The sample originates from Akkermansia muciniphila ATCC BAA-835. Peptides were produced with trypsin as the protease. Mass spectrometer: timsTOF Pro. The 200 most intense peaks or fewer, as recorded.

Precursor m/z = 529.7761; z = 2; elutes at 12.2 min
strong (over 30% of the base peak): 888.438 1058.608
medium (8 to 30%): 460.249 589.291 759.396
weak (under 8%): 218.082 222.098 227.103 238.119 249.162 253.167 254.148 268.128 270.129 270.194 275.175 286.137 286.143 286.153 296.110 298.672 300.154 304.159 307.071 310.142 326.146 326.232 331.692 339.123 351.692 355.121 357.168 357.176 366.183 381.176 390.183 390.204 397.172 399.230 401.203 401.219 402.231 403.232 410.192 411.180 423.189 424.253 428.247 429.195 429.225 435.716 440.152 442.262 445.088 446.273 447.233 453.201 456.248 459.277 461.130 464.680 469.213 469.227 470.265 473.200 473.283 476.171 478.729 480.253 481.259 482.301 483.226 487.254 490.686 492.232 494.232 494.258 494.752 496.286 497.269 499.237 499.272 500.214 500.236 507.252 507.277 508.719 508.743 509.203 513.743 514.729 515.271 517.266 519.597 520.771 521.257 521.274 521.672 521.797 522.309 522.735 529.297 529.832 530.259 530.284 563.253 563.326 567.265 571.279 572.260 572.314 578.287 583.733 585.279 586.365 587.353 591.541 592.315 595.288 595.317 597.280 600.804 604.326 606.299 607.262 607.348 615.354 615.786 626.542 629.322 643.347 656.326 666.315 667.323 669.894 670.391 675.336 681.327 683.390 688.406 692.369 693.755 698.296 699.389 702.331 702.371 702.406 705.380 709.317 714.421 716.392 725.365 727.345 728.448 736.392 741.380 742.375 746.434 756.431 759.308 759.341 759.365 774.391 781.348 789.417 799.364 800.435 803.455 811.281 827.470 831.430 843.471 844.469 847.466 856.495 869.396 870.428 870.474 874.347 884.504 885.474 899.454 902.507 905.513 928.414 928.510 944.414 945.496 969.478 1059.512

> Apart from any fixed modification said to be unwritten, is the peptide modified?
No, there is none to report.

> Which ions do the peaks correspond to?
268.128: int VEG-H2O, 286.137: int VEG, 286.143: y5-H2O++, 286.153: y2-H2O, 300.154: b3, 304.159: y2, 351.692: y6++, 357.176: b4, 429.195: int EGLE, 435.716: y8-H2O++, 460.249: y4, 494.258: y9++, 520.771: parent-H2O++, 521.257: parent-NH3++, 521.274: parent-H2O++ iso1, 571.279: y5-H2O, 572.260: y5-NH3, 589.291: y5, 656.326: b7, 702.371: y6, 741.380: y7-H2O, 759.396: y7, 870.428: y8-H2O, 888.438: y8

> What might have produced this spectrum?
AVEGLEGVER
Est. probability: 99%
Likely also present: LRPEFIQR (2+, m/z 529.81): 270.194: b2, 496.286: b4, 563.326: y4, 692.369: y5, 789.417: y6